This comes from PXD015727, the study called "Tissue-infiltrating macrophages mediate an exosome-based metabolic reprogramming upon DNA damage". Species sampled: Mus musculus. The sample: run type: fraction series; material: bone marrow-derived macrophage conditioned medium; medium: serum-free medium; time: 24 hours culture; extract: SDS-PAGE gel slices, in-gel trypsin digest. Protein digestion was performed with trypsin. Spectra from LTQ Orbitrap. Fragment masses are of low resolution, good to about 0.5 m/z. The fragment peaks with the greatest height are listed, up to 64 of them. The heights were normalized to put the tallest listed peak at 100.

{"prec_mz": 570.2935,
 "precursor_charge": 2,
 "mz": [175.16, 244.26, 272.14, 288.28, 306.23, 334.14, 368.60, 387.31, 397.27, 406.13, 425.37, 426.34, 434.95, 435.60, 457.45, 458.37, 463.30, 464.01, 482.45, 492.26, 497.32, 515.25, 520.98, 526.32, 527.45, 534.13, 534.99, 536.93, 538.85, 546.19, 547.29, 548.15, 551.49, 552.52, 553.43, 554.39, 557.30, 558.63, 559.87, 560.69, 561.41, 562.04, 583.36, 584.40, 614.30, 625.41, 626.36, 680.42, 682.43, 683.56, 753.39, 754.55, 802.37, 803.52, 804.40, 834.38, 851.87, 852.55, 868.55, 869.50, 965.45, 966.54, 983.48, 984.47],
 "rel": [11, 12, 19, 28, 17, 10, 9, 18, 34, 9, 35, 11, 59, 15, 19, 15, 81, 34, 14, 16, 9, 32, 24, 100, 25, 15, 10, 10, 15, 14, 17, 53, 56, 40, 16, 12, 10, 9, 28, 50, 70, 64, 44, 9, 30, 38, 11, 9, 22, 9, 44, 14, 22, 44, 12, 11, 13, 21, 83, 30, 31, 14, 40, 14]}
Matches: {"GVDDQVTHIR": "99%"}
Molecular formula: C47H78N16O17
Intensity explained: 48%
Source protein: Isoform 3 of Tyrosine-protein phosphatase non-receptor type 6 (Ptpn6, P29351-3)
Protein positions: 5-14
Protein's organism: Mus musculus
Labelled peaks: 175.16 -> y1, 288.28 -> y2, 425.37 -> y3, 526.32 -> y4, 625.41 -> y5, 753.39 -> y6, 868.55 -> y7, 434.95 -> y7²⁺, 983.48 -> y8, 492.26 -> y8²⁺, 272.14 -> b3, 387.31 -> b4, 515.25 -> b5, 614.30 -> b6, 852.55 -> b8, 965.45 -> b9, 497.32 -> b5-H2O, 834.38 -> b8-H2O, 561.41 -> prec-H2O²⁺, 426.34 -> y3 13C, 527.45 -> y4 13C, 626.36 -> y5 13C, 754.55 -> y6 13C, 869.50 -> y7 13C, 966.54 -> b9 13C, 984.47 -> y8 13C